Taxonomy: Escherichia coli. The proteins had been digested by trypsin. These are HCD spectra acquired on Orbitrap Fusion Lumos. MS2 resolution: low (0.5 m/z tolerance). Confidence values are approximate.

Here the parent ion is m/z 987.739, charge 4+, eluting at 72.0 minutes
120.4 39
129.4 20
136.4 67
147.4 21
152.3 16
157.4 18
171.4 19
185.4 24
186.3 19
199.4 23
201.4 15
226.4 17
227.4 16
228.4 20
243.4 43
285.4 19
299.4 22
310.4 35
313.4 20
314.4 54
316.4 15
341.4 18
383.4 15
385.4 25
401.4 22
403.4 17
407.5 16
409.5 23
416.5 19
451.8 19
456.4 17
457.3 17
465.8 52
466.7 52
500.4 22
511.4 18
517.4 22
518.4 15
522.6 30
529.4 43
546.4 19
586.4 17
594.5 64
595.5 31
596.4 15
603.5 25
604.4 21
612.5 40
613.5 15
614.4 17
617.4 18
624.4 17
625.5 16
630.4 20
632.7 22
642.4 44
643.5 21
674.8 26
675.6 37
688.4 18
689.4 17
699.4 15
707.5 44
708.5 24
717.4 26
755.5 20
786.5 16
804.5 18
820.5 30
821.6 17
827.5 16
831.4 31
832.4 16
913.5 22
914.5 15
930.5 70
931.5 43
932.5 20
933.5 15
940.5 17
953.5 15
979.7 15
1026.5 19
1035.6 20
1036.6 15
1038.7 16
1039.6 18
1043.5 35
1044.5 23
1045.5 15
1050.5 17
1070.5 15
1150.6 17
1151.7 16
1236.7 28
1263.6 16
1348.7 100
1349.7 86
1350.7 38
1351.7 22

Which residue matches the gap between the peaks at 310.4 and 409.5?
The gap amounts to 99.1; the matching residue is valine (V) at residue mass 99.1.

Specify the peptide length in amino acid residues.
38 residues long.

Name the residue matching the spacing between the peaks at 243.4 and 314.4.
They sit 71.0 apart, and that matches alanine (A) (residue mass 71.0).

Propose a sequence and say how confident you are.
NQAAAM[+15.9949]GGNVIYGISSPSQGM[+15.9949]LSSFVPTDSQIIGQVYK - very high, 99%

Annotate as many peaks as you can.
y12+ = 1348.7 | y12+ 13C = 1349.7 | b10+ = 930.5 | Y immonium = 136.4 | y5+ = 594.5 | b3+ = 314.4 | y6+ = 707.5 | b7-H2O+ = 642.4 | b10+ 13C = 931.5 | b2+ = 243.4 | F immonium = 120.4 | y2+ = 310.4 | b11+ or y19++ = 1043.5 | y5+ 13C = 595.5 | b9+ = 831.4 | y7+ = 820.5 | b8+ = 717.4 | b6+ = 603.5 | b4+ = 385.4 | y6+ 13C = 708.5 | y3+ = 409.5 | b10-NH3+ = 913.5 | b7-H2O+ 13C = 643.5 | y1+ = 147.4 | y9+ = 1035.6 | y7+ 13C = 821.6 | b5+ = 456.4 | y10+ = 1150.6 | b6-NH3+ = 586.4 | b9+ 13C = 832.4 | b13+ = 1263.6 | b8-H2O+ = 699.4 | b10-NH3+ 13C = 914.5 | y9+ 13C = 1036.6

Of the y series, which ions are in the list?
y1, y2, y3, y5, y6, y7, y9, y10 and y12.

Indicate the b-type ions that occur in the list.
b2, b3, b4, b5, b6, b8, b9, b10 and b13.

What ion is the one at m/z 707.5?
m/z 707.5 is y6+: the last 6 residues (IGQVYK), charge 1+.

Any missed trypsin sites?
No missed cleavages.